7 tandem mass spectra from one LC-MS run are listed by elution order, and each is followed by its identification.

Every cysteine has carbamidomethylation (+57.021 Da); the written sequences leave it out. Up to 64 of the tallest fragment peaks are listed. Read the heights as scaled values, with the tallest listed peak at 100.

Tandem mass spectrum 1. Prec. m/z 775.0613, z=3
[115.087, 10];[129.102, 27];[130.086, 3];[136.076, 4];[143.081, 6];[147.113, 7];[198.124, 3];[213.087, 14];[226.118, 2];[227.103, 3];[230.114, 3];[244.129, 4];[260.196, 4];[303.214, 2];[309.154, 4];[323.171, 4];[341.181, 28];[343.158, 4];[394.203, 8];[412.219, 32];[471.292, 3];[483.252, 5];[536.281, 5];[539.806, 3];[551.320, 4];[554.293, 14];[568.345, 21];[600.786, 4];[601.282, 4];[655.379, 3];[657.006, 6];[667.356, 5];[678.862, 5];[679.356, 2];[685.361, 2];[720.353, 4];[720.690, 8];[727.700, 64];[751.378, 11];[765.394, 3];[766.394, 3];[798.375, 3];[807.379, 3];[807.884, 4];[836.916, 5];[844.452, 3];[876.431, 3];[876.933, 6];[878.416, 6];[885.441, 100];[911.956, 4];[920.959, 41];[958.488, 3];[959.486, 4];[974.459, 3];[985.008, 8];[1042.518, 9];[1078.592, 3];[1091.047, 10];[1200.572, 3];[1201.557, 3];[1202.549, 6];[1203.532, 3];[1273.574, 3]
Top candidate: AAPDKAPGSGDRVSGSSQSPPNLK (99%)
Fragment assignments: {"y1": 147.113, "y2": 260.196, "y4": 471.292, "y5": 568.345, "y6": 655.379, "y13 2+": 678.862, "y17 2+": 836.916, "y18 2+": 885.441, "y19 2+": 920.959, "y20 2+": 985.008, "y21 2+": 1042.518, "y22 2+": 1091.047, "y22 3+": 727.700, "y23 3+": 751.378, "b2": 143.081, "b5": 483.252, "b6": 554.293, "b19 2+": 878.416, "y1-H2O": 129.102, "y1-NH3": 130.086, "y5-NH3": 551.320, "y18-H2O 2+": 876.431, "y18-NH3 2+": 876.933, "y19-H2O 2+": 911.956, "b6-H2O": 536.281, "a2": 115.087, "int PD": 213.087, "int APG": 226.118, "int DK": 244.129, "int PPN": 309.154, "int PDK": 341.181, "int APDK": 412.219}

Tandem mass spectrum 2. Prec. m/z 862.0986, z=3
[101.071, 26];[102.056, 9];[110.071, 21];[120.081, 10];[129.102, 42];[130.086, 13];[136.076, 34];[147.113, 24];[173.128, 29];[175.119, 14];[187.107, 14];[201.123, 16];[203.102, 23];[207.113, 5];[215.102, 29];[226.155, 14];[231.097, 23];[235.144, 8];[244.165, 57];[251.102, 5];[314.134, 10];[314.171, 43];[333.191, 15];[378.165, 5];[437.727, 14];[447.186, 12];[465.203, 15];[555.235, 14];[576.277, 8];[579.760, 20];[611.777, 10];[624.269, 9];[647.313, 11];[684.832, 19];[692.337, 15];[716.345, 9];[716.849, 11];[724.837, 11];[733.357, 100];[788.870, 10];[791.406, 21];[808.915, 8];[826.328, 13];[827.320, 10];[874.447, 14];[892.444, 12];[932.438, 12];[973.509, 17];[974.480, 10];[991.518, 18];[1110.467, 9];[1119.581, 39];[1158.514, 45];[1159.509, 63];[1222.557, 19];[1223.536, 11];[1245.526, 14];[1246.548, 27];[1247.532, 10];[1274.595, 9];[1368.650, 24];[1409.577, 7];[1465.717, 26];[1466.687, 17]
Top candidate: TPLNHEVTVQPPGEDQAHYNLPK (90%)
Fragment assignments: {"y1": 147.113, "y2": 244.165, "y12": 1368.650, "y12 2+": 684.832, "y13": 1465.717, "y13 2+": 733.357, "b6": 692.337, "b7": 791.406, "b8": 892.444, "b9": 991.518, "b10": 1119.581, "y1-H2O": 129.102, "y1-NH3": 130.086, "y2-H2O": 226.155, "y13-NH3 2+": 724.837, "y14-NH3 2+": 788.870, "b8-H2O": 874.447, "b8-H2O 2+": 437.727, "b9-H2O": 973.509, "int VT-CO": 173.128, "int VT": 201.123, "imm(Q)": 101.071, "imm(E)": 102.056, "imm(H)": 110.071, "imm(Y)": 136.076}

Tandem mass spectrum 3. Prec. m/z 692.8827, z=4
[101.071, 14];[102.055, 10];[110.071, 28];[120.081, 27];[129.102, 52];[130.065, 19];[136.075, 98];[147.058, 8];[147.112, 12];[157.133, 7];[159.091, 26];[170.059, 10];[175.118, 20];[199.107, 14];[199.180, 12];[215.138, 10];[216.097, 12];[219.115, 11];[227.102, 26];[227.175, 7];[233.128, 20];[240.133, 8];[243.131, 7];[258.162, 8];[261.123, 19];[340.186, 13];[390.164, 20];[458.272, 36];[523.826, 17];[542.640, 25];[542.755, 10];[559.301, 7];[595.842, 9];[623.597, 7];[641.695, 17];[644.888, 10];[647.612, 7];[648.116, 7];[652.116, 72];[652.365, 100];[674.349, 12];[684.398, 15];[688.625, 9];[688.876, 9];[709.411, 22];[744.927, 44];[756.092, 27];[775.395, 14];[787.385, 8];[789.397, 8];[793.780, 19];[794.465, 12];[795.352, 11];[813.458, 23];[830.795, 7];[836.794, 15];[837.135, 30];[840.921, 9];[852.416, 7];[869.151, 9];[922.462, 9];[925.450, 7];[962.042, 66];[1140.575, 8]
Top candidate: YPELSQKPSIHAELELTPRPLPPR (99%)
Fragment assignments: {"y1": 175.118, "y9 2+": 523.826, "y11 2+": 644.888, "y12 2+": 709.411, "y13 2+": 744.927, "y14 2+": 813.458, "y14 3+": 542.640, "y17 2+": 962.042, "y17 3+": 641.695, "y18 3+": 684.398, "y20 3+": 756.092, "y21 3+": 793.780, "y22 3+": 836.794, "y23 3+": 869.151, "y23 4+": 652.116, "b2": 261.123, "b3": 390.164, "a2": 233.128, "prec-NH3 4+": 688.625, "int TP": 199.107, "int LT": 215.138, "int SQ": 216.097, "int PE": 227.102, "int EL": 243.131, "int PEL": 340.186, "imm(Q)": 101.071, "imm(E)": 102.055, "imm(H)": 110.071, "imm(Y)": 136.075, "y23 4+ 13C": 652.365, "prec-NH3 4+ 13C": 688.876, "y22 3+ 13C": 837.135}

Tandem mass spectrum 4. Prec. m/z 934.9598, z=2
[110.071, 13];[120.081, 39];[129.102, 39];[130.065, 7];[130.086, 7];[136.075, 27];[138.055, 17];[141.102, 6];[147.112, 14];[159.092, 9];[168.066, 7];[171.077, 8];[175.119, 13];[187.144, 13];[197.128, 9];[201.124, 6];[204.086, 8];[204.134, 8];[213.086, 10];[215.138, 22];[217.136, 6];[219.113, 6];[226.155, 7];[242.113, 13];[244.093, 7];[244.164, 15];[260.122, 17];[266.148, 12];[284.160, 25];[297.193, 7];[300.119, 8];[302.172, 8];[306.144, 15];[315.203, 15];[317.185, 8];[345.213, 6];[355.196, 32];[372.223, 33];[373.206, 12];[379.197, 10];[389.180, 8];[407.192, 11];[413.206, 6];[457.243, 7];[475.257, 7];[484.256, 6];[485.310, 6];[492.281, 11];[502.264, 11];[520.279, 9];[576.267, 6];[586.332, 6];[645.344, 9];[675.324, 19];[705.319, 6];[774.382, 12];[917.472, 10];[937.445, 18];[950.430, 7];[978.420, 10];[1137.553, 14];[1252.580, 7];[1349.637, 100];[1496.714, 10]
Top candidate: LTSAFPDSLYECLPAKG (99%)
Fragment assignments: {"y2": 204.134, "y4": 372.223, "y5": 485.310, "y6": 645.344, "y7": 774.382, "y8": 937.445, "y10": 1137.553, "y11": 1252.580, "y12": 1349.637, "y12 2+": 675.324, "y13": 1496.714, "b2": 215.138, "b3": 302.172, "b4": 373.206, "b5": 520.279, "b2-H2O": 197.128, "b3-H2O": 284.160, "b4-H2O": 355.196, "b5-H2O": 502.264, "a2": 187.144, "a4": 345.213, "a5": 492.281, "int SL": 201.124, "int PD": 213.086, "int AF": 219.113, "int TSA-H2O": 242.113, "int TSA": 260.122, "int PAK": 297.193, "int PDS": 300.119, "int SAF": 306.144, "int TSAF": 407.192, "int PDSL": 413.206, "int PDSLY": 576.267, "imm(F)": 120.081, "imm(Y)": 136.075}

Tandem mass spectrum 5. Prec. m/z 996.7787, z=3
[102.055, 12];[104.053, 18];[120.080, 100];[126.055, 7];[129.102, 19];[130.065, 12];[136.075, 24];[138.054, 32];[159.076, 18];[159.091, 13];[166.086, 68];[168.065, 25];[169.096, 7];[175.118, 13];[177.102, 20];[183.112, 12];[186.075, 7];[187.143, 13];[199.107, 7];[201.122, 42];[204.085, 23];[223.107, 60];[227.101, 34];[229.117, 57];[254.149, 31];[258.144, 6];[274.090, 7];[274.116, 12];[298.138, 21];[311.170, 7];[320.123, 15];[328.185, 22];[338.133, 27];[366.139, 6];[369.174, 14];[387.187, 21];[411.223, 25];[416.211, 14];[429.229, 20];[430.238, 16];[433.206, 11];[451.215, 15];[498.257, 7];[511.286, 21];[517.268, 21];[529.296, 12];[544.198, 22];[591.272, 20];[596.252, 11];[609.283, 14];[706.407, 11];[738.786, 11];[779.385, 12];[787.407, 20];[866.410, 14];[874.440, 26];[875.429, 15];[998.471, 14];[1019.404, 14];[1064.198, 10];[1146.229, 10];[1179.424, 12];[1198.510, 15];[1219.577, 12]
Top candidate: EVVTSEDGSDCPEAM[Oxidation]DLGTLSGIGTLDGF (90%)
Fragment assignments: {"y1": 166.086, "y2": 223.107, "y3": 338.133, "y4": 451.215, "y6": 609.283, "y8": 779.385, "y9": 866.410, "b2": 229.117, "b3": 328.185, "b4": 429.229, "b10": 1019.404, "b11": 1179.424, "y3-H2O": 320.123, "y4-H2O": 433.206, "y6-H2O": 591.272, "b4-H2O": 411.223, "b5-H2O": 498.257, "a1": 102.055, "a2": 201.122, "int GT": 159.076, "int PE-CO": 199.107, "int PE": 227.101, "int LSG": 258.144, "int PEA": 298.138, "int DLGT": 387.187, "imm(M)": 104.053, "imm(F)": 120.080}

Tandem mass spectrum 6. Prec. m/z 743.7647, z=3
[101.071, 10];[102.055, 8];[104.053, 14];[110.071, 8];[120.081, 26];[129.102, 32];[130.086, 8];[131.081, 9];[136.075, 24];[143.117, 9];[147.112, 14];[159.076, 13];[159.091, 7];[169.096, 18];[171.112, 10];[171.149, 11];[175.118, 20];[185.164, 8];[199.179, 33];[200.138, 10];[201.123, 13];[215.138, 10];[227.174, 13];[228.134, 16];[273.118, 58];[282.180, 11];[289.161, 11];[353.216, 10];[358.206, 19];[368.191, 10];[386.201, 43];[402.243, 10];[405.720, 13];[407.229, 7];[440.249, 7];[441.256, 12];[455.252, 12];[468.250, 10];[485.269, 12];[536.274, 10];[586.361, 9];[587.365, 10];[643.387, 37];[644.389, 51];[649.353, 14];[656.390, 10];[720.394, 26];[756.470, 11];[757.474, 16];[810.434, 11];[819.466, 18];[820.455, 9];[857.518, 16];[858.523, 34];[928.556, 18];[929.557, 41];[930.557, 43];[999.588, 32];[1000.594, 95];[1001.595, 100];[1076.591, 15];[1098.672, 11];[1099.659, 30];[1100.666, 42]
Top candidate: [Acetyl]-TIVSFRSANLVAATLGAILNR (98%)
Fragment assignments: {"y1": 175.118, "y2": 289.161, "y3": 402.243, "y5": 586.361, "y6": 643.387, "y7": 756.470, "y8": 857.518, "y9": 928.556, "y10": 999.588, "imm(F)": 120.081}
Probably mixed in: IIPAIATTTATVSGLVALEM[Oxidation]IK [z=3] - y1 147.112, b2 227.174, y3 407.229, y4 536.274, y5 649.353, y6 720.394, y7 819.466, y10 1076.591

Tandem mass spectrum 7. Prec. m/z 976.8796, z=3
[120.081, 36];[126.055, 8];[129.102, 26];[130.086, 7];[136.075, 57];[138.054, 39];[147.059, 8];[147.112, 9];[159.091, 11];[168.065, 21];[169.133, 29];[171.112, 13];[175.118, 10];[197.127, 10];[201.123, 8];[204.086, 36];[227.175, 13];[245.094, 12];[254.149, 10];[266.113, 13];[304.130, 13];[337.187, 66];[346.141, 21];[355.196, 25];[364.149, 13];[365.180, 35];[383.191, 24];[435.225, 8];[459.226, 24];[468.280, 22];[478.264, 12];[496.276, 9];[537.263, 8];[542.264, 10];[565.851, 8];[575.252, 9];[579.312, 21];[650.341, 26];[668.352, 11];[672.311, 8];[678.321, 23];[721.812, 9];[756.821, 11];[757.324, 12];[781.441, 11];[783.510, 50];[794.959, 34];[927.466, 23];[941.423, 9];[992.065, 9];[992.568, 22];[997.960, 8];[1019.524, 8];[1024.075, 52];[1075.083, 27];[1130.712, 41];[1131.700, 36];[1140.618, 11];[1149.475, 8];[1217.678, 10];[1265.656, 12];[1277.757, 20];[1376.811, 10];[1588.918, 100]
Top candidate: EGPVITALTPM[Oxidation]TIPDVFPHLPLIAITR (90%)
Fragment assignments: {"y1": 175.118, "y7": 783.510, "y10": 1130.712, "y10 2+": 565.851, "y11": 1277.757, "y14": 1588.918, "y14 2+": 794.959, "y18 2+": 1024.075, "b4": 383.191, "b5": 496.276, "b7": 668.352, "b8": 781.441, "y18-CH4SO 2+": 992.065, "b3-H2O": 266.113, "b4-H2O": 365.180, "b5-H2O": 478.264, "b6-H2O": 579.312, "b7-H2O": 650.341, "a4": 355.196, "a5": 468.280, "int GPV": 254.149, "int TPM[Oxidation]": 346.141, "int LTPM[Oxidation]": 459.226, "imm(F)": 120.081}

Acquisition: The biological material was derived from Homo sapiens. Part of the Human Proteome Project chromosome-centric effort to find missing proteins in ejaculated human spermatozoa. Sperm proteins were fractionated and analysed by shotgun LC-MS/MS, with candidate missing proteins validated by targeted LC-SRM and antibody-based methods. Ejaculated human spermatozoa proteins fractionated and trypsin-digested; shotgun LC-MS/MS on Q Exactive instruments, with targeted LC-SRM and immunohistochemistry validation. Fragmentation technique: HCD.